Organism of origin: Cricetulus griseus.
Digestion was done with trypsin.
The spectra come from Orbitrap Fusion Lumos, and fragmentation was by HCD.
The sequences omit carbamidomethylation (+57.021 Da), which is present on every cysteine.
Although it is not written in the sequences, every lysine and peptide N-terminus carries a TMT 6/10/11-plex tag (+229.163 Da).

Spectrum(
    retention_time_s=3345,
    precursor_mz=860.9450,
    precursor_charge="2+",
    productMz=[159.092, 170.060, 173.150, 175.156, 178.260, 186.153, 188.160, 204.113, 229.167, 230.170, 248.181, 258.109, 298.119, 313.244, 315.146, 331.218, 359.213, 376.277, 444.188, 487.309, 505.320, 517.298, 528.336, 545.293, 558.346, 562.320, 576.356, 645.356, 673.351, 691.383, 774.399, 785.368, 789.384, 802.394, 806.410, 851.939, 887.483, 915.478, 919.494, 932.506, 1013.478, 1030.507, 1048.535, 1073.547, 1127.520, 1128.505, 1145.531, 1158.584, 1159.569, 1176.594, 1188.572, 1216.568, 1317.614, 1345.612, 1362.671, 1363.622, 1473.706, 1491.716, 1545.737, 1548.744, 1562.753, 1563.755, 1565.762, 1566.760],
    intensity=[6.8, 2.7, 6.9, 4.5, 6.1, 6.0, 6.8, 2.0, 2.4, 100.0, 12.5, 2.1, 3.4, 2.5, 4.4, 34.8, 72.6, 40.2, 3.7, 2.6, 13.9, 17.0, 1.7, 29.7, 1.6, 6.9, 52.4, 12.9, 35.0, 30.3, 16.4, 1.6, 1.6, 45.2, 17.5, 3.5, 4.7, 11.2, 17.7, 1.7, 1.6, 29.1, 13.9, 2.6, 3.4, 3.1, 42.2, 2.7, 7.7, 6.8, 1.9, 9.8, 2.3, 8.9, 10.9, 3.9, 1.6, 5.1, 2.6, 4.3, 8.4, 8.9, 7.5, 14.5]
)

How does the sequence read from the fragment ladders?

The 2+ precursor ion, m/z 860.9450, has neutral mass 1719.875 Da.

The y ladder begins at 19.018 (water plus a proton) and is read from the C-terminus:
y1 376.277: +357.259 = K(+229.16)
y2 505.320: +129.043 = E
y3 576.356: +71.036 = A
y4 691.383: +115.027 = D
y5 806.410: +115.027 = D
y6 919.494: +113.084 = L/I
y7 1048.535: +129.041 = E
y8 1176.594: +128.059 = Q
y9 1362.671: +186.077 = W
Interval from the last y ion to the full peptide (MH+): 358.21 = E with the terminal +229.16

For the b series, read from the N-terminus and start from a proton (1.007):
b1 359.213: +358.206 = E with the terminal +229.16
b2 545.293: +186.080 = W
b3 673.351: +128.058 = Q
b4 802.394: +129.043 = E
b5 915.478: +113.084 = L/I
b6 1030.507: +115.029 = D
b7 1145.531: +115.024 = D
b8 1216.568: +71.037 = A
b9 1345.612: +129.044 = E
The last b ion falls 357.26 short of MH+ minus water, which corresponds to K(+229.16)

The assignment is EWQELDDAEK, and calculation gives its mass as 1719.872 Da. Caveat: nothing in these steps tells L from I.

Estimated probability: 99%
Matched peaks: 376.277: y1; 505.320: y2; 576.356: y3; 691.383: y4; 806.410: y5; 919.494: y6; 1048.535: y7; 1176.594: y8; 1362.671: y9; 359.213: b1; 545.293: b2; 673.351: b3; 802.394: b4; 915.478: b5; 1030.507: b6; 1145.531: b7; 1216.568: b8; 1345.612: b9; 487.309: y2-H2O; 558.346: y3-H2O; 789.384: y5-NH3; 1158.584: y8-H2O; 1159.569: y8-NH3; 785.368: b4-NH3; 1013.478: b6-NH3; 1127.520: b7-H2O; 1128.505: b7-NH3; 331.218: a1; 517.298: a2; 645.356: a3; 774.399: a4; 887.483: a5; 1188.572: a8; 1317.614: a9; 851.939: parent-H2O++; 258.109: int QE; 315.146: int WQ; 444.188: int WQE; 159.092: immonium W; 230.170: intact tag